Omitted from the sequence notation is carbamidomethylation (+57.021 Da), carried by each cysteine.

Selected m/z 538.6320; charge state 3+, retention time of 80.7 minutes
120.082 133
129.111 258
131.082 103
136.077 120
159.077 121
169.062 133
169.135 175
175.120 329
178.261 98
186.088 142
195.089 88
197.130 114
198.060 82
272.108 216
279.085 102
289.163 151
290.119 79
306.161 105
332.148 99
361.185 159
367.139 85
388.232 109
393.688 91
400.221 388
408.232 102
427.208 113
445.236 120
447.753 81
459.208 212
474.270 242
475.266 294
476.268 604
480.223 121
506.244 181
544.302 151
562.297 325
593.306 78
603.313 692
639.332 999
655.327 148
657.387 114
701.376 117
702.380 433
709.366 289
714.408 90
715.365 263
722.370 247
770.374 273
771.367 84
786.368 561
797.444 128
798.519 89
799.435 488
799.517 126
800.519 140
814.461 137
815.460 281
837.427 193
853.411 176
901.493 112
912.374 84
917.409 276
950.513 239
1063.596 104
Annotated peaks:
175.120	y1
361.185	y3
474.270	y4
603.313	y5
702.380	y6
799.435	y7
400.221	y7(2+)
195.089	b2
332.148	b3
445.236	b4
544.302	b5
657.387	b6
714.408	b7
815.460	b8
408.232	b8(2+)
797.444	b8-18
447.753	b9-18(2+)
Sequence: GHHIVLGTPVEIADR
Probability: 99%
Modified residues: none
Calculated monoisotopic mass: 1612.8685 Da
Mass error: +3.5 ppm
Cleavages seen: 12 of 14
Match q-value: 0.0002
From protein: Monooxygenase protein (RHE_CH01460, Q2KA73)
Position in protein: 356-370
Stretches of unproven order: G1-H2, A13-D14
Another precursor seems to contribute: GQGDGHIIQFSSVGGR (3+, m/z 538.94): b2 186.088, y3 289.163, y4 388.232, y5 475.266, y6 562.297, y7 709.366, y8 837.427, y9 950.513, y10 1063.596

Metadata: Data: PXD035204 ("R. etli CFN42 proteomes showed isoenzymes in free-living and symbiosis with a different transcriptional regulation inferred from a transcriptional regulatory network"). Taxon: Rhizobium etli CFN 42. Sample details: strain: CFN42; material: bacteroids from root nodules; setting: symbiosis with Phaseolus vulgaris; time: 18 days post-inoculation. The sample was digested using trypsin. Spectra were acquired by HCD fragmentation; the instrument was LTQ.